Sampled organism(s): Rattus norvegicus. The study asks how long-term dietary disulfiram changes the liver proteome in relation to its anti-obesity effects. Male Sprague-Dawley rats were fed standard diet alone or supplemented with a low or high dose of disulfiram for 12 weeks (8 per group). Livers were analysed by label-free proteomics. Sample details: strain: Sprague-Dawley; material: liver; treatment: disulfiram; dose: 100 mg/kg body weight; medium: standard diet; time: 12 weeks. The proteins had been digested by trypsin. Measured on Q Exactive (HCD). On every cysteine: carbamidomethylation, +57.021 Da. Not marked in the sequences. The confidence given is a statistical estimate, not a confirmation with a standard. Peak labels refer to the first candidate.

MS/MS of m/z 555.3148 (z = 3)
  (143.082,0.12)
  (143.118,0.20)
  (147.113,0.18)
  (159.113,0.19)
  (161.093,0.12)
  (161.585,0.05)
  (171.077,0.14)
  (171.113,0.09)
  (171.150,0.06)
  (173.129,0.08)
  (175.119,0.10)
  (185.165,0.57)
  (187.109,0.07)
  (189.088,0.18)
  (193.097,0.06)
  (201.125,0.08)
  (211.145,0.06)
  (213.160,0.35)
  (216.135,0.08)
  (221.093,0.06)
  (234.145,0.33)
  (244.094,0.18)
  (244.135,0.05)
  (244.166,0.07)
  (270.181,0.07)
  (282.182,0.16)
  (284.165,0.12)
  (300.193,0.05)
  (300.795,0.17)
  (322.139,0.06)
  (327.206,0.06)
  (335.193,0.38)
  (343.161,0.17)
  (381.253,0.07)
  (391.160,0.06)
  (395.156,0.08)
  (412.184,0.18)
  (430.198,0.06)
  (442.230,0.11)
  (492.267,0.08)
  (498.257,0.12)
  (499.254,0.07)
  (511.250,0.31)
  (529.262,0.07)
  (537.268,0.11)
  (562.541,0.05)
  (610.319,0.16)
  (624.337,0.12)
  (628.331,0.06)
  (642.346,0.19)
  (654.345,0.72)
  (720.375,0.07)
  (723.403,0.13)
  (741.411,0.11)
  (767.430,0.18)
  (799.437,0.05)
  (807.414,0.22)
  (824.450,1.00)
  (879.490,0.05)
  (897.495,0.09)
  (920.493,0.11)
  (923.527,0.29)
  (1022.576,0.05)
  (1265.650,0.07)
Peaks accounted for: 143.118 [int. GI-CO]; 147.113 [y1]; 159.113 [int. SV-CO]; 161.093 [int. TS-CO]; 171.077 [int. TS-H2O]; 171.113 [int. GI]; 173.129 [int. LS-CO]; 185.165 [a2]; 187.109 [int. SV]; 189.088 [int. TS]; 193.097 [int. GY-CO]; 201.125 [int. LS]; 213.160 [b2]; 216.135 [y2-H2O]; 221.093 [int. GY]; 234.145 [y2]; 244.094 [int. GGE]; 270.181 [int. VGI]; 282.182 [b3-H2O]; 300.193 [b3]; 322.139 [int. GYT]; 335.193 [y3]; 343.161 [int. VGGE]; 381.253 [b4-H2O]; 498.257 [y4]; 537.268 [y5-H2O]; 624.337 [b7-H2O]; 642.346 [b7]; 654.345 [y6]; 723.403 [b8-H2O]; 741.411 [b8]; 767.430 [y7]; 807.414 [y8-NH3]; 824.450 [y8]; 879.490 [b10-H2O]; 897.495 [b10]; 923.527 [y9]; 1022.576 [y10]
Plausible peptides:
1. VLSVGGEVVGIVGYTSK, 0.99
Mods: none | Elemental formula: C75H126N18O24 | Calculated mass: 1662.9192 Da | Error: +2.0 ppm | Backbone bonds with an ion: 11 of 16 | Species: Rattus norvegicus | Order taken from the database: V1-L2, V4-E7, V12-G13